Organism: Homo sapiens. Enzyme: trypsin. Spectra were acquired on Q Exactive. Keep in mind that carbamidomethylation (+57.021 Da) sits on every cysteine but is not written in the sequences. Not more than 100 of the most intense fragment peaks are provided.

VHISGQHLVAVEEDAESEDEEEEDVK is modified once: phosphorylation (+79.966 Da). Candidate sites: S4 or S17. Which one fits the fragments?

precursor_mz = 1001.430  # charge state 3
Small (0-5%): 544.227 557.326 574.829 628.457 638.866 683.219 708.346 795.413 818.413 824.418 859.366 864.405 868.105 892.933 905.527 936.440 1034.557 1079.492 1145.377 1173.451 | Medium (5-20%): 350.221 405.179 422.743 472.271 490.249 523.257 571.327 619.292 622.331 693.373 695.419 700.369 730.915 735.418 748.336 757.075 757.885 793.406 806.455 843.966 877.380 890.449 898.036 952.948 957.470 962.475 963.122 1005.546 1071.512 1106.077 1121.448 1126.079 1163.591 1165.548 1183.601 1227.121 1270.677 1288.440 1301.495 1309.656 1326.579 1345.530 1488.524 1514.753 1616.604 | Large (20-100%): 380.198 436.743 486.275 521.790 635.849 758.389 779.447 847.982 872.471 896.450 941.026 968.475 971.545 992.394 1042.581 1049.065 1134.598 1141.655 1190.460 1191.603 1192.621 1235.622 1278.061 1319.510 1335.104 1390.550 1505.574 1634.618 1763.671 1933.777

S17 carries the modification: VHISGQHLVAVEEDAES[Phospho]EDEEEEDVK. It is S17, and not S4, that fits b8 2+ at 436.743, b10 2+ at 521.790 and b9 at 971.545.

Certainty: firm
Interpreted peaks: 490.249 (y4); 619.292 (y5); 748.336 (y6); 877.380 (y7); 992.394 (y8); 1121.448 (y9); 1288.440 (y10); 1488.524 (y12); 350.221 (b3); 622.331 (b6); 380.198 (b7 2+); 872.471 (b8); 436.743 (b8 2+); 971.545 (b9); 486.275 (b9 2+); 1042.581 (b10); 521.790 (b10 2+); 1141.655 (b11); 571.327 (b11 2+); 1270.677 (b12); 635.849 (b12 2+); 700.369 (b13 2+); 1514.753 (b14); 757.885 (b14 2+); 793.406 (b15 2+); 859.366 (y7-H2O); 1190.460 (y10-H3PO4); 1319.510 (y11-H3PO4); 1390.550 (y12-H3PO4); 1505.574 (y13-H3PO4); 1634.618 (y14-H3PO4); 1763.671 (y15-H3PO4); 1933.777 (y17-H3PO4); 1278.061 (y23-H3PO4 2+); 758.389 (b14 2+ M+1)